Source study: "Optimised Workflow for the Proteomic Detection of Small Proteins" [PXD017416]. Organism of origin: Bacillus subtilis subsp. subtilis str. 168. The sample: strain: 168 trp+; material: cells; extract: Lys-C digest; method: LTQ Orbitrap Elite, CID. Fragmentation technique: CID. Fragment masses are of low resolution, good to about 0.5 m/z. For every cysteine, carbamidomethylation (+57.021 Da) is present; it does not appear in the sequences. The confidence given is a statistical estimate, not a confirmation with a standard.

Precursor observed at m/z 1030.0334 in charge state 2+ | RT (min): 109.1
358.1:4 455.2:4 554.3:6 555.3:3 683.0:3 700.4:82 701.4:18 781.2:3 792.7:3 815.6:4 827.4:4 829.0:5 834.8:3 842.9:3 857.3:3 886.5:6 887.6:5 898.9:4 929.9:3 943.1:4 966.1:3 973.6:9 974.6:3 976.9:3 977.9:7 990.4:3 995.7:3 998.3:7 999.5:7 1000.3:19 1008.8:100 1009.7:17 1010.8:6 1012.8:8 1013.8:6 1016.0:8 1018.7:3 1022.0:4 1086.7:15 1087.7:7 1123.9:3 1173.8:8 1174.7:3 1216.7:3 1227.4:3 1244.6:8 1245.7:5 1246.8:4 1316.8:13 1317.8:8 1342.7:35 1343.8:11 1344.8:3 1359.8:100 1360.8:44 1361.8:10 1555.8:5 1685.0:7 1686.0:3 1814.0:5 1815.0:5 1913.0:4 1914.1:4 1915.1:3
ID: (+43.01)-GIGNTMRISLSADPVEEVK
Match probability: 65%
Also possible: none of these (confidence 35%)
Measured neutral mass: 2058.052 Da
Marked peaks: y6 = 700.4; y6 iso1 = 701.4; y7 = 815.6; y15-H2O^2 = 829.0; y9 or b9 = 973.6; y10 or b10 = 1086.7; y11 or b11 = 1173.8; a12 = 1216.7; b13-NH3 = 1342.7; b13-NH3 iso1 = 1343.8; b13 = 1359.8; b13 iso1 = 1360.8; b15 = 1555.8; b16 = 1685.0; b16 iso1 = 1686.0; b17 = 1814.0; b17 iso1 = 1815.0; b18 = 1913.0; b18 iso1 = 1914.1